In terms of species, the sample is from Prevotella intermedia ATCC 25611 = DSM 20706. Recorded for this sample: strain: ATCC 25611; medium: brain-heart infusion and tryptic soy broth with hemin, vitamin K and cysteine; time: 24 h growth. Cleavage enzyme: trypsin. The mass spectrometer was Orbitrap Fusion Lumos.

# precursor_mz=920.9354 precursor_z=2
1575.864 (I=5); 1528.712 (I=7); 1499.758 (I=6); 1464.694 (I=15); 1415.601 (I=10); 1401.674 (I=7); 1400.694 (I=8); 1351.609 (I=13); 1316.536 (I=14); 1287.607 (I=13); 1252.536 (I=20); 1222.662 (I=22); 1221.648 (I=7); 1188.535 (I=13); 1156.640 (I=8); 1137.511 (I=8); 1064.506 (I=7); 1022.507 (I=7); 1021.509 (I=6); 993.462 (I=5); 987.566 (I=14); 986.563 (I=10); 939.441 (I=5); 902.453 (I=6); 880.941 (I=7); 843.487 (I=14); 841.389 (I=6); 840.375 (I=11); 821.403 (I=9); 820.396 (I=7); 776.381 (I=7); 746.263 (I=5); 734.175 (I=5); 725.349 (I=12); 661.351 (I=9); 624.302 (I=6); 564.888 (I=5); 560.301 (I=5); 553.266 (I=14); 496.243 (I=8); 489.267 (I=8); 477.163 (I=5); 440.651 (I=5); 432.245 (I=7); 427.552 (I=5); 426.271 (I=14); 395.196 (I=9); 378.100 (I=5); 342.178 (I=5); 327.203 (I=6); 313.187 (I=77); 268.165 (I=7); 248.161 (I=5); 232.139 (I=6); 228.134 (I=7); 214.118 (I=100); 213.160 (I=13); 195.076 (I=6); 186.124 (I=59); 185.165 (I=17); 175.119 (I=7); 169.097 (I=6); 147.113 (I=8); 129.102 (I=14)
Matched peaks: y1 = 147.113 | y2 = 248.161 | y3 = 395.196 | y4 = 496.243 | y5 = 553.266 | y6 = 624.302 | y7 = 725.349 | y8 = 840.375 | y9 = 939.441 | y12 = 1316.536 | y13 = 1415.601 | b2 = 214.118 | b3 = 313.187 | b4 = 426.271 | y1-H2O = 129.102 | y4-CH4SO = 432.245 | y5-CH4SO = 489.267 | y6-CH4SO = 560.301 | y7-CH4SO = 661.351 | y8-CH4SO = 776.381 | y11-CH4SO = 1137.511 | y12-CH4SO = 1252.536 | y13-CH4SO = 1351.609 | y14-CH4SO = 1464.694 | a2 = 186.124 | internal VI-CO = 185.165 | internal VI = 213.160 | internal VDDM[Oxidation] = 477.163
Suggested sequence: NVVIVDDM[Oxidation]VDTAGTM[Oxidation]TK
Confidence in the match: 0.99
Mods: oxidation on M8 and oxidation on M15; Chemical formula: C75H129N19O30S2; Precursor mass error: -1.7 ppm; Cleavages seen: 13 of 16; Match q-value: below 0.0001; Precursor neutral mass: 1839.856 Da